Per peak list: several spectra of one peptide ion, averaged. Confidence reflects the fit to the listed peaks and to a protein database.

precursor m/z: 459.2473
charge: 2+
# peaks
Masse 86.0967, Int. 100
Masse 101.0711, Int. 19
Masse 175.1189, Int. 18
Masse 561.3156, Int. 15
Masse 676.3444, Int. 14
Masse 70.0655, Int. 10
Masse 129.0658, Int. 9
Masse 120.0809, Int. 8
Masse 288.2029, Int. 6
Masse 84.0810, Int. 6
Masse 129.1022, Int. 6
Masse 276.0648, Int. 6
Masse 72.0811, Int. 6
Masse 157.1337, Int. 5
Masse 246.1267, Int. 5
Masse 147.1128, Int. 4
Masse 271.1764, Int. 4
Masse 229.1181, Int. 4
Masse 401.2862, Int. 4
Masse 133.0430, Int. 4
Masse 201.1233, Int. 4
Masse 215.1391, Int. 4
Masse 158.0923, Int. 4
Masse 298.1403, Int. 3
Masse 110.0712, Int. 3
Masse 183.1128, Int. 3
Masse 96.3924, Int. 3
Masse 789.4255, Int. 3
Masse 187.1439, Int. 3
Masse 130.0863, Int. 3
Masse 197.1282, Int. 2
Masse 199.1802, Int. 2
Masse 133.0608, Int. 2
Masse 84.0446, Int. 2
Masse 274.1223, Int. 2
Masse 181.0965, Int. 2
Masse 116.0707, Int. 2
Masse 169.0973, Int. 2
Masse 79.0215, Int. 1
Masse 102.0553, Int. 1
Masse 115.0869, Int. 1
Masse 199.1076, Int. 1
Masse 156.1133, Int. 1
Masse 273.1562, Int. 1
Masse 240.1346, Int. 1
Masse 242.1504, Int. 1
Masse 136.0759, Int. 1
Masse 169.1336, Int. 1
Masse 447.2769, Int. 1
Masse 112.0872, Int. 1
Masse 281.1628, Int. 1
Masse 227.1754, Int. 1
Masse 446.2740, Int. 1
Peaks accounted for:
* 175.1189 = y(1)
* 288.2029 = y(2)
* 401.2862 = y(3)
* 561.3156 = y(4)
* 281.1628 = y(4)^2+
* 676.3444 = y(5)
* 789.4255 = y(6)
* 129.0658 = b(2)
* 242.1504 = b(3)
* 158.0923 = y(1)-NH3
* 271.1764 = y(2)-NH3
* 101.0711 = a(2)
* 199.1802 = internal-IL-CO
* 201.1233 = internal-LD-CO
* 227.1754 = internal-IL
* 229.1181 = internal-LD
* 246.1267 = internal-C(+57.02)I-CO
* 274.1223 = internal-C(+57.02)I
* 276.0648 = internal-DC(+57.02)
* 86.0967 = imm. L/I
* 112.0872 = imm. R-NH3
* 133.0430 = imm. C(cam)
Assignment: GALDC(+57.02)ILR (confidence 0.99)
Calculated mass: 916.4800 Da
Share of listed intensity explained: 71%
Protein: Citrate lyase acyl carrier protein (citD, P69330)
Species: Escherichia coli

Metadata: Organism(s): Escherichia coli. The experiment used HCD for fragmentation.